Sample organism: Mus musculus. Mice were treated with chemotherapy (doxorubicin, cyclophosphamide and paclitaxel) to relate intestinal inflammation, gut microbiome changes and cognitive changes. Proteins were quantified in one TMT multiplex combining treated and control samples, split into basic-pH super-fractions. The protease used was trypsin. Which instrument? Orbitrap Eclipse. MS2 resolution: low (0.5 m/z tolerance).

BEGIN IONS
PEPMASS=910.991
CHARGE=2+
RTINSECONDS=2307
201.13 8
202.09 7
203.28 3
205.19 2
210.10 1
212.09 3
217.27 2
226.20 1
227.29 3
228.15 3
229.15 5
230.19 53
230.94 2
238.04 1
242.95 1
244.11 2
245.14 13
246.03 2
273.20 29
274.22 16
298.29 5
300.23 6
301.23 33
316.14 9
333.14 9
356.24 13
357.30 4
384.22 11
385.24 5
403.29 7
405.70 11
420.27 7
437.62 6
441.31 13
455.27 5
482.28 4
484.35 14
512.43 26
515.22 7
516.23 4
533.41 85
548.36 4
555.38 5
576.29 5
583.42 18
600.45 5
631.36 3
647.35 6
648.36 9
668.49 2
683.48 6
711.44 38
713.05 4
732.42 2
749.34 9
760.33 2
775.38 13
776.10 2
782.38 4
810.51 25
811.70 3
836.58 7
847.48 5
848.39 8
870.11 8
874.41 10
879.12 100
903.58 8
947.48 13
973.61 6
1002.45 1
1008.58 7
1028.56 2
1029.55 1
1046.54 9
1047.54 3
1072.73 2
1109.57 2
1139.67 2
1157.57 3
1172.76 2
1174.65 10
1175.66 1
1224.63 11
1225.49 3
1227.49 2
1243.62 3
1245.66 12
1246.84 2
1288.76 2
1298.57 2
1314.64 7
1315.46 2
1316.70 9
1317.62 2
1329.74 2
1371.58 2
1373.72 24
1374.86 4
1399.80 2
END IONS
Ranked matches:
#1 (+229.16)-AM(+15.99)GAAQVVVTDLSASR (confidence 99%)
Share of listed intensity explained: 39%
Bonds covered: 12 of 15
Order taken from the database: L12-S13, A14-R16
Identified fragments: 533.41 = y5+ | 301.23 = b1+ | 273.20 = a1+ | 1373.72 = y14+ | 947.48 = y9+ | 245.14 = y2-NH3+ | 775.38 = b6+ | 1245.66 = y12+ | 874.41 = b7+ | 1174.65 = y11+ | 648.36 = y6+ | 316.14 = y3-NH3+ | 749.34 = y7+ | 1316.70 = y13+ | 333.14 = y3+ | 1046.54 = y10+ | 848.39 = y8+ | 973.61 = b8+ | 647.35 = b5+ | 576.29 = b4+ | 548.36 = a4+ | 1374.86 = y14+ isotope | 1157.57 = y11-NH3+ | 631.36 = y6-NH3+ | 1047.54 = y10+ isotope | 1246.84 = y12+ isotope | 1028.56 = y10-H2O+ | 732.42 = y7-NH3+ | 1288.76 = b11+ | 1317.62 = y13+ isotope | 1175.66 = y11+ isotope